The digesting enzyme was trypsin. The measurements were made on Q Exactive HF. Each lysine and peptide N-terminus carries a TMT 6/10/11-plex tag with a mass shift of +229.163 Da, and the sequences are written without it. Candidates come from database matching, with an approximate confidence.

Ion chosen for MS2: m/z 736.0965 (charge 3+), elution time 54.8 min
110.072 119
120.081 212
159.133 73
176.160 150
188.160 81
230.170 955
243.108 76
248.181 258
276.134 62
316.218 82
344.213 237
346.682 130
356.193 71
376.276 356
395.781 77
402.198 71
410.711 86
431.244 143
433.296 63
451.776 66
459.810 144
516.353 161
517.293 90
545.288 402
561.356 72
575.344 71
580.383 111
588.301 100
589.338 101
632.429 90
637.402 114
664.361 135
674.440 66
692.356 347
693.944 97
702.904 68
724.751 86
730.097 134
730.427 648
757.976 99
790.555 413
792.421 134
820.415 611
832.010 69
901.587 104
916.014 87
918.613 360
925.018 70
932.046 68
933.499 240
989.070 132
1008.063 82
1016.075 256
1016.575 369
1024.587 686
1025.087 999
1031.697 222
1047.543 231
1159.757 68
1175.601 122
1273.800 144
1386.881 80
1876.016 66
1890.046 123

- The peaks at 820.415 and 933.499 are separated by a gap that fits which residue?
  Gap 113.084: leucine or isoleucine (L/I), residue mass 113.084.

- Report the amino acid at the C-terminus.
  It is lysine (K).

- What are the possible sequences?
  NSNFQLNQLQGKK (very high)

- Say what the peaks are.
  120.081 -> F immonium, 230.170 -> cleaved tag, 243.108 -> int NQ, 276.134 -> int FQ, 316.218 -> a1, 344.213 -> b1, 356.193 -> int QLN, 376.276 -> y1, 395.781 -> y3 2+, 431.244 -> b2, 459.810 -> y4 2+, 516.353 -> y5 2+, 517.293 -> a3, 545.288 -> b3, 580.383 -> y6 2+, 637.402 -> y7 2+, 664.361 -> a4, 692.356 -> b4, 693.944 -> y8 2+, 730.097 -> p-H2O 3+, 730.427 -> p-NH3 3+, 757.976 -> y9 2+, 790.555 -> y3, 792.421 -> a5, 820.415 -> b5, 901.587 -> y4-NH3, 916.014 -> b12 2+, 918.613 -> y4, 932.046 -> y12 2+, 933.499 -> b6, 1031.697 -> y5, 1047.543 -> b7, 1159.757 -> y6, 1175.601 -> b8, 1273.800 -> y7, 1386.881 -> y8

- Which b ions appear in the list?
  b1, b2, b3, b4, b5, b6, b7, b8 and b12.

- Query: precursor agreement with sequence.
  Error in ppm: -7.3 (calculated m/z 736.1019).